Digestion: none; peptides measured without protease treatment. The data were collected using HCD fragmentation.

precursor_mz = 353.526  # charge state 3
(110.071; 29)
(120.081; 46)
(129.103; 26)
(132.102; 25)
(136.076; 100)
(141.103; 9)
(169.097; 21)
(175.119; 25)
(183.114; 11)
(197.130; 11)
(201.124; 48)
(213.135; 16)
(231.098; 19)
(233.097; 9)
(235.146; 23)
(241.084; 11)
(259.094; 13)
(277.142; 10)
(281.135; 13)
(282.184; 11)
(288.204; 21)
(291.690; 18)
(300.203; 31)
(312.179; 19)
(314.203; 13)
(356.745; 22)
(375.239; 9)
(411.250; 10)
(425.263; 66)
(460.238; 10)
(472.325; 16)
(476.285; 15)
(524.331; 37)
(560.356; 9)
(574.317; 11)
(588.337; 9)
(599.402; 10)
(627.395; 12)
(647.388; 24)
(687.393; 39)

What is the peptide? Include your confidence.
IEEYVHRI (prob. 99%)

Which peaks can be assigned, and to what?
immonium H	110.071
y1	132.102
immonium Y	136.076
y3++	213.135
y2	288.204
y3	425.263
y4	524.331
y5	687.393

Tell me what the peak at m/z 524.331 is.
Ion: y4. m/z: 524.331. Corresponds to the last 4 residues (VHRI), charge 1+.